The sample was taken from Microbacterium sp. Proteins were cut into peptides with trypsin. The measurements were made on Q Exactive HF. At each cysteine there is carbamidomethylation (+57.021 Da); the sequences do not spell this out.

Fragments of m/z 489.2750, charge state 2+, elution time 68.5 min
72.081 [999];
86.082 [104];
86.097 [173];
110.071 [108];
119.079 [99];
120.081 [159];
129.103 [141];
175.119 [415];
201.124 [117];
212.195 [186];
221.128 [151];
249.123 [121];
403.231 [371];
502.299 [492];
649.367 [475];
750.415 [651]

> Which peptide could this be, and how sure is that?
AGVTFVLDR (0.99)

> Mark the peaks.
- 175.12: y1
- 403.23: y3
- 502.30: y4
- 649.37: y5
- 750.42: y6
- 201.12: internal VT
- 221.13: internal TF-CO
- 249.12: internal TF
- 72.08: imm(V)
- 86.10: imm(L/I)
- 120.08: imm(F)

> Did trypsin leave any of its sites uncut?
No missed sites.

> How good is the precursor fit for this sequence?
From the calculated m/z, 489.2744, an error of +1.3 ppm follows.

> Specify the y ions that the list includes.
y1, y3, y4, y5 and y6.